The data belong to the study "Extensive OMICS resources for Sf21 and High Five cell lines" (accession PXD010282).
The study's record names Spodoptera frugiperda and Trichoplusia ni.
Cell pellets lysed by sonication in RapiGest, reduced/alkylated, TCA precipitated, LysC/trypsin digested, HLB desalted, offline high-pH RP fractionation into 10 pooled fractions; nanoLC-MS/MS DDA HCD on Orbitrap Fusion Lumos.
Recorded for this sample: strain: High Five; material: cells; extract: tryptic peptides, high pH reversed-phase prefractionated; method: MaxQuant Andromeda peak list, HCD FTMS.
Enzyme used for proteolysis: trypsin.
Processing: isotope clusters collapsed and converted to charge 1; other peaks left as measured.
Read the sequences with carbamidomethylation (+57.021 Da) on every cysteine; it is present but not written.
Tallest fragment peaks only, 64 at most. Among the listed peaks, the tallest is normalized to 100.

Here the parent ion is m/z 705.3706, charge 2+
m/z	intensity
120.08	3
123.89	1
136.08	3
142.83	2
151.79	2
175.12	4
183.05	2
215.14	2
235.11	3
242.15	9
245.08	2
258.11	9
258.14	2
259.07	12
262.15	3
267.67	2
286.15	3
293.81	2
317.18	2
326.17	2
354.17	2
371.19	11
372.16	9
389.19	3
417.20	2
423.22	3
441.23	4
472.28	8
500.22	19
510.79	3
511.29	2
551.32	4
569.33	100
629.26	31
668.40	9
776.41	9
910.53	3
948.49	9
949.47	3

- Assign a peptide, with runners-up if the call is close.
  * (-17.03)-QM(+15.99)LQELVPPVEK, very strong, 99%

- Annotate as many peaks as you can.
  242.15: internal LQ, 258.11: internal QE, 259.07: b2, 326.17: internal PVE, 371.19: internal LQE, 372.16: b3, 389.19: internal M(+15.99)LQ, 423.22: internal PPVE, 472.28: y4, 500.22: b4, 510.79: y9-H2O++, 551.32: y5-H2O, 569.33: y5, 629.26: b5, 668.40: y6, 910.53: y8

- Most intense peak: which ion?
  The annotation at m/z 569.33 is y5, which stands for the last 5 residues (PPVEK), charge 1+.

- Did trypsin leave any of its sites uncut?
  None.